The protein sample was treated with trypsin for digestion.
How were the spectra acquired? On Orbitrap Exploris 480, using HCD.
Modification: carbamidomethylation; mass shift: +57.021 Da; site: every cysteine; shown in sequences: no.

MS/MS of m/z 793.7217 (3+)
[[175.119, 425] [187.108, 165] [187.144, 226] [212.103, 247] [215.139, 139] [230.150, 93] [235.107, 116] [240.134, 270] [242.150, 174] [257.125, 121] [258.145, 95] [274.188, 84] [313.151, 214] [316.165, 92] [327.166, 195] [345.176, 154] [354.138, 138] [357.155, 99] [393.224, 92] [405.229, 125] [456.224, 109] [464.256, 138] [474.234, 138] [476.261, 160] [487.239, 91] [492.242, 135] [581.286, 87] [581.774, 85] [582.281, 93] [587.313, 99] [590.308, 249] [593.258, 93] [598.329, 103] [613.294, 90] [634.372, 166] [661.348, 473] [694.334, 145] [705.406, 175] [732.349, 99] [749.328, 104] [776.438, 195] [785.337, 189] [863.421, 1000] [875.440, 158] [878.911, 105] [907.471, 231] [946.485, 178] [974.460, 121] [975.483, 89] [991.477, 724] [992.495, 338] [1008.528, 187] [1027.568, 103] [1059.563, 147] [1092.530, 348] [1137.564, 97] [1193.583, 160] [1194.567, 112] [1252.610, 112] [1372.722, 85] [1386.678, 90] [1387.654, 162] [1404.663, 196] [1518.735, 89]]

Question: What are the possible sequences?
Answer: ASVSFIQQNPNTTQAMANAMVR
Confidence in the match: 99%

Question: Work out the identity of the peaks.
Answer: 175.119 [y1] | 187.108 [internal SV] | 212.103 [internal NP] | 230.150 [a3] | 235.107 [internal SF] | 240.134 [b3-H2O] | 242.150 [internal IQ] | 257.125 [internal QQ] | 258.145 [b3] | 274.188 [y2] | 313.151 [internal PNT] | 327.166 [b4-H2O] | 345.176 [b4] | 405.229 [y3] | 474.234 [b5-H2O] | 476.261 [y4] | 492.242 [b5] | 587.313 [b6-H2O] | 590.308 [y5] | 613.294 [internal PNTTQA] | 661.348 [y6] | 694.334 [y13-NH3++] | 863.421 [y8] | 878.911 [y16-H2O++] | 974.460 [y9-NH3] | 975.483 [b9] | 991.477 [y9] | 1092.530 [y10] | 1193.583 [y11] | 1386.678 [y13-H2O] | 1387.654 [y13-NH3] | 1404.663 [y13] | 1518.735 [y14]

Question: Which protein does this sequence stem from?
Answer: ABC-type transporter, periplasmic component (Rmet_2122, Q1LLH5), residues 237 to 258.

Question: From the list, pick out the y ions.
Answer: y1, y2, y3, y4, y5, y6, y8, y9, y10, y11, y13 and y14.

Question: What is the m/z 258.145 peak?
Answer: m/z 258.145 is b3: the first 3 residues (ASV), charge 1+.